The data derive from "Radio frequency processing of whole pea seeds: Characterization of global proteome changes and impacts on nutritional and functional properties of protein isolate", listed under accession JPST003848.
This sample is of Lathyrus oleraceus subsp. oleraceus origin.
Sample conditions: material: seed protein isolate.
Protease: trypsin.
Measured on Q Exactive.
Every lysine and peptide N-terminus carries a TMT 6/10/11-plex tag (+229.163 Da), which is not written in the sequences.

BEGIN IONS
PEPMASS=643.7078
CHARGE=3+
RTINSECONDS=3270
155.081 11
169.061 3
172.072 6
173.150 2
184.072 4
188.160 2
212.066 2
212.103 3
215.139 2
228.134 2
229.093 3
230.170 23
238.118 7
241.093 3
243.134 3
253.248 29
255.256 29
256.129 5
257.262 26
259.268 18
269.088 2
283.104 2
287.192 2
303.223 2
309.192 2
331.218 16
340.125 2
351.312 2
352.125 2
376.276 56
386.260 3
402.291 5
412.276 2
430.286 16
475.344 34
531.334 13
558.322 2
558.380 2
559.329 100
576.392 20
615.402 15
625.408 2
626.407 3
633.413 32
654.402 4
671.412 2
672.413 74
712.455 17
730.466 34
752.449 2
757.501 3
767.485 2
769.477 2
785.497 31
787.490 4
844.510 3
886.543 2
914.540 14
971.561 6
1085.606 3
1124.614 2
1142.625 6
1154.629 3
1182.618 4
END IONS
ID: TVEILEGNGGPGTVK
Est. probability: 0.99
Calculated mass: 1928.0984 Da; Precursor error: +1.6 ppm; Bond coverage: 14 of 14; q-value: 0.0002; Taxon: Pisum sativum
Annotated peaks: 155.081 int GP, 172.072 int GN, 212.103 int GGP, 215.139 int EI-CO, 229.093 int GNG, 230.170 cleaved tag, 238.118 int PGT-H2O, 243.134 int EI, 256.129 int PGT, 303.223 a1, 331.218 b1, 376.276 y1, 402.291 a2, 412.276 b2-H2O, 430.286 b2, 475.344 y2, 531.334 a3, 558.380 y3-H2O, 559.329 b3, 576.392 y3, 615.402 y4-H2O, 633.413 y4, 654.402 b4-H2O, 672.413 b4, 712.455 y5-H2O, 730.466 y5, 757.501 a5, 767.485 b5-H2O, 769.477 y6-H2O, 785.497 b5, 787.490 y6, 844.510 y7, 886.543 a6, 914.540 b6, 971.561 b7, 1085.606 b8, 1124.614 b9-H2O, 1142.625 b9, 1182.618 b10-NH3